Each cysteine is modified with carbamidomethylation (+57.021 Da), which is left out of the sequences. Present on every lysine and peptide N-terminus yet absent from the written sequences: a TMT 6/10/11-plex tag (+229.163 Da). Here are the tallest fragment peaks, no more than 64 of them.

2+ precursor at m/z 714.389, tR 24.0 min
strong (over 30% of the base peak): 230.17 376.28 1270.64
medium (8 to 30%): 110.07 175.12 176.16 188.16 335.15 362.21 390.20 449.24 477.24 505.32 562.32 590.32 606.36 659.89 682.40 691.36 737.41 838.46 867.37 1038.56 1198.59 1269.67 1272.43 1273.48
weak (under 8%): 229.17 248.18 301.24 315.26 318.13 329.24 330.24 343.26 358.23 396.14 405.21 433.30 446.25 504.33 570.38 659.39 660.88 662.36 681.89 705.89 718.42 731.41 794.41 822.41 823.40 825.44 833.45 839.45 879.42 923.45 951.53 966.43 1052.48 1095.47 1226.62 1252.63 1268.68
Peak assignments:
230.17 → whole tag
376.28 → y1
390.20 → b1
691.36 → b4
838.46 → y5
477.24 → b2
606.36 → y3
1038.56 → y7
590.32 → b3
737.41 → y4
562.32 → a3
505.32 → y2
449.24 → a2
362.21 → a1
1052.48 → b7
923.45 → b6
822.41 → b5
951.53 → y6
794.41 → a5
Best hit: CSITMTEK, almost certain
PTMs: only the fixed ones | Molecular formula: C54[13C]8H108N12[15N]2O19S2 | Matched intensity: 48% | Bonds covered: 7 of 7 | Protein match: Titin (TTN, Q8WZ42) | Position in protein: 7900-7907 | Protein's organism: Homo sapiens | Observed mass: 1426.763 Da | Order taken from the database: none

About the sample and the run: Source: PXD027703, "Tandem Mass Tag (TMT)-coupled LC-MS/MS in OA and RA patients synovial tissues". The sample was taken from Homo sapiens. Experimental condition: run type: fraction series; material: synovial tissue; mixed groups: rheumatoid arthritis pools and osteoarthritis pools; extract: high pH reversed-phase peptide fraction. Proteolysis was carried out with trypsin. The fragmentation method was HCD, and the measurements were made on Q Exactive.